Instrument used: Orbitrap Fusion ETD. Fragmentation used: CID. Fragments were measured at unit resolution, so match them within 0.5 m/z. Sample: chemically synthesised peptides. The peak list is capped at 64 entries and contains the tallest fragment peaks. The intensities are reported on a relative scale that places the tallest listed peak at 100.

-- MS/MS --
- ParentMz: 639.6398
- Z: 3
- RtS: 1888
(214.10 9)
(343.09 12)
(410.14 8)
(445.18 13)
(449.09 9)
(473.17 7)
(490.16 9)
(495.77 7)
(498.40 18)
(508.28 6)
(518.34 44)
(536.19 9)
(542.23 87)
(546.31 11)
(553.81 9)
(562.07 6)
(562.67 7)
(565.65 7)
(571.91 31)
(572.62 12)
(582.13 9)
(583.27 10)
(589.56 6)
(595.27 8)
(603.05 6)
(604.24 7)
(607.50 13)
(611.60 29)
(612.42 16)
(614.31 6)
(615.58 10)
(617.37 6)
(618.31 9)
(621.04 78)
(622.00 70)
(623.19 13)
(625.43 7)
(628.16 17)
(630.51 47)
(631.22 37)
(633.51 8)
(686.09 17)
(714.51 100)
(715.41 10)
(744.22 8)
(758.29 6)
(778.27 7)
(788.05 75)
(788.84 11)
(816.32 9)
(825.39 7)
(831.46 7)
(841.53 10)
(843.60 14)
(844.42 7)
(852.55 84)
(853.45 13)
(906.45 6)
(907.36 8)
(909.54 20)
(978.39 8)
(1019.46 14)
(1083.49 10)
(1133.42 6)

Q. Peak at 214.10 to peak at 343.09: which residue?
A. A gap of 128.99 fits glutamate (E), residue mass 129.04.

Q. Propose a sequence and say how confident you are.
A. VNEFGEVFPQSHHFSR
Confidence: very high

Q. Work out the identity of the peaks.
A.
546.31 → y(4)
498.40 → y(8)^2
571.91 → y(9)^2
621.04 → y(10)^2
686.09 → y(11)^2
714.51 → y(12)^2
788.05 → y(13)^2
852.55 → y(14)^2
909.54 → y(15)^2
214.10 → b(2)
343.09 → b(3)
490.16 → b(4)
1019.46 → b(9)
843.60 → y(14)-H2O^2
473.17 → b(4)-NH3
758.29 → b(7)-NH3

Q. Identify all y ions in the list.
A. y4, y8, y9, y10, y11, y12, y13, y14 and y15.

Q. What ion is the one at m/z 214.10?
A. Peak at m/z 214.10, assigned b(2): the first 2 residues (VN), charge 1+.